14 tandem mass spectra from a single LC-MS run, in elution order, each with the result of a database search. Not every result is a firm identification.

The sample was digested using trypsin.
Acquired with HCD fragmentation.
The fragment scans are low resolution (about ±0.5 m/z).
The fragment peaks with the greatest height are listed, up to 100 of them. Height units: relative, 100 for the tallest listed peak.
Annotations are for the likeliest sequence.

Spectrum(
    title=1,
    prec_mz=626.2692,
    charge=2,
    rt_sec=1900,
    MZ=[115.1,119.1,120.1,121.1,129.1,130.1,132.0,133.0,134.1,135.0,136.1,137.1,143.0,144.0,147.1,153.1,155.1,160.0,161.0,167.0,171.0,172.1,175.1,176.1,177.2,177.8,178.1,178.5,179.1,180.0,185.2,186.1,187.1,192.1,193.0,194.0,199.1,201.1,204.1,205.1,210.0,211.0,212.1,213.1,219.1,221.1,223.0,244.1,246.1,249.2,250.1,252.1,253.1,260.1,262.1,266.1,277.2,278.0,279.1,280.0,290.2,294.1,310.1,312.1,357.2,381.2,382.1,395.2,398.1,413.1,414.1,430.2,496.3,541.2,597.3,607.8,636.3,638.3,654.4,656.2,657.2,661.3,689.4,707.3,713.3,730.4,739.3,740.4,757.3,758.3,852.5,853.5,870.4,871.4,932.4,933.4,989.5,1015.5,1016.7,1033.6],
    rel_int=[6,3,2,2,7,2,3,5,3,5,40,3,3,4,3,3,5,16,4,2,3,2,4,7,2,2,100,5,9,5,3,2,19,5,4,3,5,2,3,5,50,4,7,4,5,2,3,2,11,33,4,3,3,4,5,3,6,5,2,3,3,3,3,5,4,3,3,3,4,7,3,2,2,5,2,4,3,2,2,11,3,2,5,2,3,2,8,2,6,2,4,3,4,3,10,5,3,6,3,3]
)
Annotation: no ion series assigned
Leading candidate: none found

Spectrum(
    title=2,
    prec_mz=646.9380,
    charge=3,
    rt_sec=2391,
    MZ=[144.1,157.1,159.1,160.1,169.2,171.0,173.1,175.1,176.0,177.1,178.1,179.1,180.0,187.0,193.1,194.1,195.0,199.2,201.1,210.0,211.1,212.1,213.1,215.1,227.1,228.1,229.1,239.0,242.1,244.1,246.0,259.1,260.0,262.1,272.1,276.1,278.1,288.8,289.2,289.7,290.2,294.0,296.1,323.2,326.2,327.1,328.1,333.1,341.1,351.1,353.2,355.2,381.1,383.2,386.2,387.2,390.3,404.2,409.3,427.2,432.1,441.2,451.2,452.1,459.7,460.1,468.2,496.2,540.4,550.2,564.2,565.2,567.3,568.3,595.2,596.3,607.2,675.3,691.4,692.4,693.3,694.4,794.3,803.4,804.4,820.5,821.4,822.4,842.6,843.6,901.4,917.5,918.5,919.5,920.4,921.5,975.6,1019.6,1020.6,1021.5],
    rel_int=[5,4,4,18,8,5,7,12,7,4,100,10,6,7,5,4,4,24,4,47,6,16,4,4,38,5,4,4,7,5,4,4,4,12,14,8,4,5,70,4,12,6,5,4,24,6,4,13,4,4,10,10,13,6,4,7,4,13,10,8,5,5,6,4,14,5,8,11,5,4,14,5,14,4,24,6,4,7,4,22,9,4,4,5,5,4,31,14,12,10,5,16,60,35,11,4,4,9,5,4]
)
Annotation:
175.1,y1
289.2,y2
404.2,y3
564.2,y4
918.5,y7
459.7,y7^2
1019.6,y8
215.1,b2
432.1,b4
595.2,b5
157.1,y1-H2O
272.1,y2-NH3
386.2,y3-H2O
387.2,y3-NH3
567.3,a5
692.4,y5 or b6
821.4,y6 or b7
565.2,y4+i
596.3,b5+i
919.5,y7+i
1020.6,y8+i
Leading candidate: VDC[+57.0215]GYPEVTPEQC[+57.0215]N[+0.9840]NR (confidence 0.90) / VDC[+57.0215]GYPEVTPEQC[+57.0215]NN[+0.9840]R (confidence 0.05)
The fragments leave the site open.

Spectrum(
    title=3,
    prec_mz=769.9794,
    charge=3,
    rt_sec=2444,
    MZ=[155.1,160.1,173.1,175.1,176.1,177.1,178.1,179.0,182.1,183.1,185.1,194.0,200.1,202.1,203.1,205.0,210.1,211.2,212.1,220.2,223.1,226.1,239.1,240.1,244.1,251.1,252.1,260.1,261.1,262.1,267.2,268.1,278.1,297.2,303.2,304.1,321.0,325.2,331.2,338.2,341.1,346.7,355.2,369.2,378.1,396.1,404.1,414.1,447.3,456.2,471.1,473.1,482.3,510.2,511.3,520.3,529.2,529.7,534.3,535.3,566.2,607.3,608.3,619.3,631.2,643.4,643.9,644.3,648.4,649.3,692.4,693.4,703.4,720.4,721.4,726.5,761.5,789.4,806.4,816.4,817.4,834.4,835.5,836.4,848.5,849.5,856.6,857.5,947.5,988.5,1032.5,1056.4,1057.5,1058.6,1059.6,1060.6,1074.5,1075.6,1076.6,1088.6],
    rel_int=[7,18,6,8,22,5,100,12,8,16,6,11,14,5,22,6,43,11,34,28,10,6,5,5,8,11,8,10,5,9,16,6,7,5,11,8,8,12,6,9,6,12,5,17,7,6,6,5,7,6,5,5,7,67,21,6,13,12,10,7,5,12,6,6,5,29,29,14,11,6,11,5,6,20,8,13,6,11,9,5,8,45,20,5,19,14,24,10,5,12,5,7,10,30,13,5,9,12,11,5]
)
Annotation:
220.2,y2
267.2,b2
396.1,b3
510.2,b4
607.3,b5
720.4,b6
834.4,b7
988.5,b9
202.1,y2-H2O
203.1,y2-NH3
703.4,b6-NH3
816.4,b7-H2O
239.1,a2
482.3,a4
692.4,a6
806.4,a7
511.3,b4+i
608.3,b5+i
721.4,b6+i
835.5,b7+i
Leading candidate: HEENPINPGVDQC[+57.0215]C[+57.0215]TSSYSN (confidence 0.90)

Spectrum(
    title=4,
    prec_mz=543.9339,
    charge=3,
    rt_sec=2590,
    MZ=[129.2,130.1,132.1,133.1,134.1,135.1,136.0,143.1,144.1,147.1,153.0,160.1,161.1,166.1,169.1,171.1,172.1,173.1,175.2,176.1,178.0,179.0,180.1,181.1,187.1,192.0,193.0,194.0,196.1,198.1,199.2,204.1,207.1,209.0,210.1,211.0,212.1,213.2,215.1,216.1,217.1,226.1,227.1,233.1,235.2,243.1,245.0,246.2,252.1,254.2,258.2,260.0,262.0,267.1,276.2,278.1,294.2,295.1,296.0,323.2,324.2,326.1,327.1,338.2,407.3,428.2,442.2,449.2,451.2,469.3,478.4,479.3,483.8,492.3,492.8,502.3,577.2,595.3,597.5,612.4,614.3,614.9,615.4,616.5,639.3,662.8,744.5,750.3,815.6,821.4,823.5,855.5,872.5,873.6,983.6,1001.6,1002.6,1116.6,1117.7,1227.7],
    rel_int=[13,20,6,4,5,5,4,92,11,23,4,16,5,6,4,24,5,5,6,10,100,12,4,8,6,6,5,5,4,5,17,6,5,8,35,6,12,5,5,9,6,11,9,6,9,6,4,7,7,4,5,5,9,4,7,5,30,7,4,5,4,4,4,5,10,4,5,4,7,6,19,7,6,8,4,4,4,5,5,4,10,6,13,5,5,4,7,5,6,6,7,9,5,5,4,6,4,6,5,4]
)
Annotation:
147.1,y1
294.2,y2
407.3,y3
478.4,y4
615.4,y5
744.5,y6
872.5,y7
1001.6,y8
1116.6,y9
171.1,b2
129.2,y1-H2O
130.1,y1-NH3
276.2,y2-H2O
254.2,b3-H2O
143.1,a2
479.3,y4+i
616.5,y5+i
1002.6,y8+i
1117.7,y9+i
Leading candidate: GLTNQDEQEHALFK (confidence 0.99)

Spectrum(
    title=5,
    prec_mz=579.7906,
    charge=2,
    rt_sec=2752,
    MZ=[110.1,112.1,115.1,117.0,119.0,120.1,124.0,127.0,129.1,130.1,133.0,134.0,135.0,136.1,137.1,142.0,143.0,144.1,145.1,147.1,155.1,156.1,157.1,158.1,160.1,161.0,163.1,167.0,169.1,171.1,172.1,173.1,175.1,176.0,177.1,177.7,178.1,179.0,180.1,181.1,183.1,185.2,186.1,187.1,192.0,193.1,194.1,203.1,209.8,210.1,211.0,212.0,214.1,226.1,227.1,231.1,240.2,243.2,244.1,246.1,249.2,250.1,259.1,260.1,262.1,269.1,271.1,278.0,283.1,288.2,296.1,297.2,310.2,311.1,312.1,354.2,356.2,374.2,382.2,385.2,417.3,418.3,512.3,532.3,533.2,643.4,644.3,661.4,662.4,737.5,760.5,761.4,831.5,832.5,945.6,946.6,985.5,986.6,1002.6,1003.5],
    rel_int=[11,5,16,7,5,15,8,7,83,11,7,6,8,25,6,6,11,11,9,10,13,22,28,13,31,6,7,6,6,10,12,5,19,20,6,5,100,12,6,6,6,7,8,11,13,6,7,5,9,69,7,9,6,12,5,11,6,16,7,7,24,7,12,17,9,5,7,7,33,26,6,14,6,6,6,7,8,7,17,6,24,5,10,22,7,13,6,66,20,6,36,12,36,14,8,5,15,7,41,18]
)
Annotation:
175.1,y1
288.2,y2
417.3,y3
532.3,y4
661.4,y5
760.5,y6
831.5,y7
945.6,y8
1002.6,y9
157.1,b2
214.1,b3
643.4,y5-H2O
985.5,y9-NH3
310.2,b4-H2O
382.2,b5-NH3
129.1,a2
186.1,a3
418.3,y3+i
533.2,y4+i
662.4,y5+i
761.4,y6+i
832.5,y7+i
946.6,y8+i
986.6,y9-NH3+i
1003.5,y9+i
Leading candidate: GVGNAVEDELR (confidence 0.99)

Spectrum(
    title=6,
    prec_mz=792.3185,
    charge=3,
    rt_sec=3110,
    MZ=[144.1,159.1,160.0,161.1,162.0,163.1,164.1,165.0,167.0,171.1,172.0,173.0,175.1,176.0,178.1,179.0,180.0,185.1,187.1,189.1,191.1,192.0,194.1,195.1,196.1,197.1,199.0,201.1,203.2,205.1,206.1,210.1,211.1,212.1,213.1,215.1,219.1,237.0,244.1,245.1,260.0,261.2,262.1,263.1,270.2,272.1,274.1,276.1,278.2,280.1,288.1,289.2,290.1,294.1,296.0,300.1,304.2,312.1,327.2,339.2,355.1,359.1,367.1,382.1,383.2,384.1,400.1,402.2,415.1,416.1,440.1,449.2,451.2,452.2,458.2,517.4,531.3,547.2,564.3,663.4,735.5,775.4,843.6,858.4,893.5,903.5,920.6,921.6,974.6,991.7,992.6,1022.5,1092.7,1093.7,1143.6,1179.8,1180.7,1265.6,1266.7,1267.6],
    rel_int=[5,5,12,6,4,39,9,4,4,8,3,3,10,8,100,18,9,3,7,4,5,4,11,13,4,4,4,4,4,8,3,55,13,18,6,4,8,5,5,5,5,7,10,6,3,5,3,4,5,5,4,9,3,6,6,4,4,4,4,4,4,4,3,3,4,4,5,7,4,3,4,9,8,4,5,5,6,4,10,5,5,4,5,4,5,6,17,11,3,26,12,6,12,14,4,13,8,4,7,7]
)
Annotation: no ion series assigned
Leading candidate: unknown

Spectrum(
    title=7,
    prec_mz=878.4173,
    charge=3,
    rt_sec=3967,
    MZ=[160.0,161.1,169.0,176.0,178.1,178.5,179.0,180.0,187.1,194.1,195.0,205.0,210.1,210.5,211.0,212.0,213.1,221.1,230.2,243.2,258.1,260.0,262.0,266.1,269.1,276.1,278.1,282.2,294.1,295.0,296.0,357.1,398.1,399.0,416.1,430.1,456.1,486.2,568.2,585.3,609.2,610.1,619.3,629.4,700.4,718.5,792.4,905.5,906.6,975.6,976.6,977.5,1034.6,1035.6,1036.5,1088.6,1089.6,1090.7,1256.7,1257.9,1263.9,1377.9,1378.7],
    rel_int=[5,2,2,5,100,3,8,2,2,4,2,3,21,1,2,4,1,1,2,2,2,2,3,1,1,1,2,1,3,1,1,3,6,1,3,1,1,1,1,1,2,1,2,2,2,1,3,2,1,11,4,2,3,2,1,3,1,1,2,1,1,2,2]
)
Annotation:
619.3,y5
975.6,y8
1088.6,y9
1256.7,y11
629.4,b5
792.4,b6
1034.6,b8
976.6,y8+i
1035.6,b8+i
1089.6,y9+i
1257.9,y11+i
Leading candidate: EREVDYLETQNPALPC[+57.0215]VEVDEK (confidence 0.90)

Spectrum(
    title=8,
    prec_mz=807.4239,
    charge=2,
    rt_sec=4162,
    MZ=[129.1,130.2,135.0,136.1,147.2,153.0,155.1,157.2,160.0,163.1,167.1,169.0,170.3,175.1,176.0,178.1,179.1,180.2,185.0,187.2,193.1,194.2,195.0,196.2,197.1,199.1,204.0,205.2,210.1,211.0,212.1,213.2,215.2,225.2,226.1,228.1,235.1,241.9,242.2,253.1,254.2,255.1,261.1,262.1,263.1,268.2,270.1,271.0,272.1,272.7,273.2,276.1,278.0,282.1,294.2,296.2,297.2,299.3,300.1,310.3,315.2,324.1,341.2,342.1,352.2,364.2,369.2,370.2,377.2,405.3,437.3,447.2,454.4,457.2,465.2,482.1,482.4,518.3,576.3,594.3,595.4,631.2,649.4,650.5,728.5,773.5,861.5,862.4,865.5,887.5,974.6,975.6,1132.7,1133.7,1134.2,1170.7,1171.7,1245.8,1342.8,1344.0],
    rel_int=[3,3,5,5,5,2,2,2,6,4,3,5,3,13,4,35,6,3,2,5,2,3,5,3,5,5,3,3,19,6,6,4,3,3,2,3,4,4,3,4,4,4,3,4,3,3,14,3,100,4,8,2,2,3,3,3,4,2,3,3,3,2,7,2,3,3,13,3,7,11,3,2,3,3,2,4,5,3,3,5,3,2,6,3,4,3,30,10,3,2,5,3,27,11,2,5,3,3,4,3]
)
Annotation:
175.1,y1
272.1,y2
728.5,y6
865.5,y7
1132.7,y10
270.1,b2
369.2,b3
1342.8,b12
254.2,y2-H2O
255.1,y2-NH3
341.2,a3
1133.7,y10+i
1344.0,b12+i
Leading candidate: [+57.0215]-DPVIPGIHPFPDPR (confidence 0.55) / D[+57.0215]PVIPGIHPFPDPR (confidence 0.15) / anything else (confidence 0.30)
The fragments leave the site open.

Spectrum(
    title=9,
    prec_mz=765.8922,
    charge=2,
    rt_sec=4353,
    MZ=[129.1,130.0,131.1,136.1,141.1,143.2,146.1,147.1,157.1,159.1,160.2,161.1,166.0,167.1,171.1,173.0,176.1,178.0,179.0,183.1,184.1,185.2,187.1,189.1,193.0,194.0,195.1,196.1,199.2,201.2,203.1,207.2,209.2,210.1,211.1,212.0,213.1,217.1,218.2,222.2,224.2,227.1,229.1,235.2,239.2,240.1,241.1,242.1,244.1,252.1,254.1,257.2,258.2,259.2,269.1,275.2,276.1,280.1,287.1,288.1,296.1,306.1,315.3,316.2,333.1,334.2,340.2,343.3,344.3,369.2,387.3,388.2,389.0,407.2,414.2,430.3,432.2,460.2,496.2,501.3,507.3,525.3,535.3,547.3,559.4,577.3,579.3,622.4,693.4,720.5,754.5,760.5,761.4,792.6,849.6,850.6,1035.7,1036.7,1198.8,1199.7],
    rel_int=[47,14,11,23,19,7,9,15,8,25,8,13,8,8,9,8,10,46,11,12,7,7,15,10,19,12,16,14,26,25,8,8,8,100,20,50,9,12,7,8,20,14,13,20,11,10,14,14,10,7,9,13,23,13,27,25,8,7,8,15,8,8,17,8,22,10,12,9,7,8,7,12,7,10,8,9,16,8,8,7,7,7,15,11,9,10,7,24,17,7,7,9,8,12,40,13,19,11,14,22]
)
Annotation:
147.1,y1
275.2,y2
388.2,y3
535.3,y4
622.4,y5
693.4,y6
792.6,y7
849.6,y8
1035.7,y9
1198.8,y10
333.1,b2
496.2,b3
129.1,y1-H2O
257.2,y2-H2O
258.2,y2-NH3
136.1,Imm-Y
159.1,Imm-W
850.6,y8+i
1036.7,y9+i
Leading candidate: [+57.0215]-M[+15.9949]KYWGVASFLQK (confidence 0.75) / anything else (confidence 0.25)

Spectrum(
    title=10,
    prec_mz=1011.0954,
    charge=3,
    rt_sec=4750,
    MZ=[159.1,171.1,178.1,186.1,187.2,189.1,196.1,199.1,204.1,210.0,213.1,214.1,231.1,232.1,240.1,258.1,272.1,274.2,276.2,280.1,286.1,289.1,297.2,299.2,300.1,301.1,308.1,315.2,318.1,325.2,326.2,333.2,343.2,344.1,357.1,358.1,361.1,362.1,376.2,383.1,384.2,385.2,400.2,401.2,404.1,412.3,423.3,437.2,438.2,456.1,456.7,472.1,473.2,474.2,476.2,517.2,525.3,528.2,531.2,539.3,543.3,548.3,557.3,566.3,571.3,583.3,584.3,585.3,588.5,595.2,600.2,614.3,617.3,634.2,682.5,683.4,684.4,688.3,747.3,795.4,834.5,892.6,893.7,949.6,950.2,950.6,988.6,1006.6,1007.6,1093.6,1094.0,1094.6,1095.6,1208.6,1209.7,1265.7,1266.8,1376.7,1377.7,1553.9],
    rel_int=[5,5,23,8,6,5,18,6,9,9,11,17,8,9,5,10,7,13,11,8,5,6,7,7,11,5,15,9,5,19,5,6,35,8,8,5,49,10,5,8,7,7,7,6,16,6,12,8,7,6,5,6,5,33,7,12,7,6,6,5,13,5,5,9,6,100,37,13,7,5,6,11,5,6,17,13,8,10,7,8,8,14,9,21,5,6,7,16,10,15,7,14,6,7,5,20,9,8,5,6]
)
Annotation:
276.2,y2
423.3,y3
583.3,y4
682.5,y5
795.4,y6
892.6,y7
949.6,y8
1006.6,y9
1093.6,y10
1208.6,y11
1265.7,y12
1553.9,y14
232.1,b2
361.1,b3
474.2,b4
634.2,b5
566.3,y4-NH3
988.6,y9-H2O
1376.7,y13-NH3
214.1,b2-H2O
343.2,b3-H2O
204.1,a2
333.2,a3
362.1,b3+i
584.3,y4+i
893.7,y7+i
1007.6,y9+i
1209.7,y11+i
1266.8,y12+i
1377.7,y13-NH3+i
Leading candidate: [+43.0058]-STELC[+57.0215]AGDLAGGTDSC[+57.0215]QGDSGGPLVC[+57.0215]FEK (confidence 0.85) / anything else (confidence 0.15)

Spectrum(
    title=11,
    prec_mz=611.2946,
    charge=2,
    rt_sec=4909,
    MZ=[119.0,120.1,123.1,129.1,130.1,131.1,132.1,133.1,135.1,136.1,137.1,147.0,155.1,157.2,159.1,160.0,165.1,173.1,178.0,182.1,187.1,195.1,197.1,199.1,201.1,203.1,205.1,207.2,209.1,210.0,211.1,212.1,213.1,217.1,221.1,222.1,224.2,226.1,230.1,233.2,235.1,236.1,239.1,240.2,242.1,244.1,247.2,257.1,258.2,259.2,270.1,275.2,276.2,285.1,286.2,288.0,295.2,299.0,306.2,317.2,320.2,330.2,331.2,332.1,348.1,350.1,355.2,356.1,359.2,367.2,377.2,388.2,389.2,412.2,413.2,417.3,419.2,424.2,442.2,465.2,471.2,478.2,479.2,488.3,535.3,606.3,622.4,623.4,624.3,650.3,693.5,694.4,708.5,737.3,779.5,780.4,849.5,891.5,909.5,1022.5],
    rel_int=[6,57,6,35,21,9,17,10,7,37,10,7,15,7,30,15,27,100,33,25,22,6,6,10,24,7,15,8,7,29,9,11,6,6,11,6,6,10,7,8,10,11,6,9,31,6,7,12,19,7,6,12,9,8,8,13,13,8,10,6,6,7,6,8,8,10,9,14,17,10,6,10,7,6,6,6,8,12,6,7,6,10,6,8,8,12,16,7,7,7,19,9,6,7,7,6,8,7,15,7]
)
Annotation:
182.1,y1
295.2,y2
155.1,b2
212.1,b3
424.2,b5
624.3,b7
693.5,y6-H2O
606.3,b7-H2O
737.3,b8-H2O
909.5,b10-H2O
1022.5,b11-H2O
136.1,Imm-Y
694.4,y6-H2O+i
Leading candidate: GPGPDSLMATLY (confidence 0.90)

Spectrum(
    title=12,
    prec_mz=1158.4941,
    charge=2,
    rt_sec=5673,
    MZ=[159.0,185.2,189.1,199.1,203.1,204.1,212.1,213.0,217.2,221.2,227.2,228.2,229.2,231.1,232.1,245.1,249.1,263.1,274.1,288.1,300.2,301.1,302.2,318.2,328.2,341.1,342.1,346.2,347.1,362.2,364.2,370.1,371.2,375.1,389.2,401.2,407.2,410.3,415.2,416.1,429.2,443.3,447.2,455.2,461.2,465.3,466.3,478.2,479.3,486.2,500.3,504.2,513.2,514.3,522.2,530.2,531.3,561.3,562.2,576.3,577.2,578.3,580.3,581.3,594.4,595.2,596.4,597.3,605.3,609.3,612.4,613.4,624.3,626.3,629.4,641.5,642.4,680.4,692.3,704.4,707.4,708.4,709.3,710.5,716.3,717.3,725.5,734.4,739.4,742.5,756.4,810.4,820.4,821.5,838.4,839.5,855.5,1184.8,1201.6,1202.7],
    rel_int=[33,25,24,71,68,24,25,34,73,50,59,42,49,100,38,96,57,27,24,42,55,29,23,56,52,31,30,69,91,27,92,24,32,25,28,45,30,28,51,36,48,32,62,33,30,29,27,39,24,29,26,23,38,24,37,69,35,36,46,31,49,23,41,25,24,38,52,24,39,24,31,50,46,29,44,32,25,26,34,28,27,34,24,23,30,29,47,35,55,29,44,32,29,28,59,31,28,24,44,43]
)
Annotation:
263.1,y2
364.2,y3
580.3,y5
227.2,b2
341.1,b3
455.2,b4
641.5,b5
756.4,b6
855.5,b7
1201.6,b10
838.4,b7-NH3
199.1,a2
159.0,Imm-W
839.5,b7-NH3+i
Leading candidate: LLNNWDVC[+57.0215]ADMVGTFTDTED (confidence 0.99)

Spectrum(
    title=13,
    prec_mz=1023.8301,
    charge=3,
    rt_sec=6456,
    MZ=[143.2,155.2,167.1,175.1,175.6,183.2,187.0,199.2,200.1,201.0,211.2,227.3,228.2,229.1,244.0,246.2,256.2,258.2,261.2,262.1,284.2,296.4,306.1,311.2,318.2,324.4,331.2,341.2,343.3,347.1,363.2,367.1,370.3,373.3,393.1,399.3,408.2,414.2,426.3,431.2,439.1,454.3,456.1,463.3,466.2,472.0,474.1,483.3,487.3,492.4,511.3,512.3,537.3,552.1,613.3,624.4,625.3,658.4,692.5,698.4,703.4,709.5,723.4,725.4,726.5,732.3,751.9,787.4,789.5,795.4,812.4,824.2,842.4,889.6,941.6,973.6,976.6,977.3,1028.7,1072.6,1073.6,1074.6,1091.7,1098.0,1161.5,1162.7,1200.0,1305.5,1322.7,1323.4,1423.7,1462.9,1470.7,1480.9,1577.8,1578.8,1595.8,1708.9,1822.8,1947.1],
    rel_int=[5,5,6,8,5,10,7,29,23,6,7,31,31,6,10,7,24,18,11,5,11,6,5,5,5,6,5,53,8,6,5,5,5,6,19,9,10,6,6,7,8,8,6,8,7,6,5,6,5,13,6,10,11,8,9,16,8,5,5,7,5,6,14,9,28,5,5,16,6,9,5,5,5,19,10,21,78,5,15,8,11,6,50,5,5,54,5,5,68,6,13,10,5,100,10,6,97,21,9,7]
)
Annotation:
261.2,y2
408.2,y3
537.3,y4
624.4,y5
723.4,y6
941.6,y8
1028.7,y9
284.2,b2
341.2,b3
511.3,b5
658.4,b6
787.4,b7
973.6,b9
1072.6,b10
1322.7,b25-H2O^2
143.2,a1
256.2,a2 or b5^2
625.3,y5+i
Leading candidate: [+57.0215]-LLGGLM[+15.9949]EADVNEEGVQEALSFAVSEFNK (confidence 0.70) / anything else (confidence 0.30)

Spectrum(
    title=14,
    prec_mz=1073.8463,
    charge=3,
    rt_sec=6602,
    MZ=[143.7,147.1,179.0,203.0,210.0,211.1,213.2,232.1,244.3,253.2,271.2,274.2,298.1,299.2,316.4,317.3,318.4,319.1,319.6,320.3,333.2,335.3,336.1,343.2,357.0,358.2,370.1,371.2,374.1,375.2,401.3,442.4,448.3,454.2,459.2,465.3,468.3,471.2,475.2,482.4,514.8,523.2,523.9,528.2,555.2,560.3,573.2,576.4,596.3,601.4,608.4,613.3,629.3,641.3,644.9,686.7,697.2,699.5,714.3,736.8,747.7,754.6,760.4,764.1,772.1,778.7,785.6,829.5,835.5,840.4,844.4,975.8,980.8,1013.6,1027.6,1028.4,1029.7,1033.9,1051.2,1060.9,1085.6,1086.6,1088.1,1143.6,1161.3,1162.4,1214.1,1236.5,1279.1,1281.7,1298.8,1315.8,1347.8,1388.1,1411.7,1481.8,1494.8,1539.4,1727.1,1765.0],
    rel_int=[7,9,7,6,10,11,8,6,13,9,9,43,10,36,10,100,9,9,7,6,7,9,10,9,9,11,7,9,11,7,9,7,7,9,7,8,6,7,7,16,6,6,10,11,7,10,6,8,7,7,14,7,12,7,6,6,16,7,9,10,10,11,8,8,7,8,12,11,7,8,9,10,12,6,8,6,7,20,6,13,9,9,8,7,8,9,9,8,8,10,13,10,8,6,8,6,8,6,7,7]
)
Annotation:
147.1,y1
319.1,y3
608.4,y6
747.7,y14^2
244.3,b2
697.2,b6
844.4,b7
1085.6,b9
764.1,b13^2
1727.1,b15
1088.1,b19^2
1027.6,y10-H2O
1028.4,y10-H2O+i
Leading candidate: KDPE[+57.0215]GLFLQDNIVAEFSVDENGHMSATAK (confidence 0.45) / KD[+57.0215]PEGLFLQDNIVAEFSVDENGHMSATAK (confidence 0.05) / anything else (confidence 0.50)
The fragments leave the site open.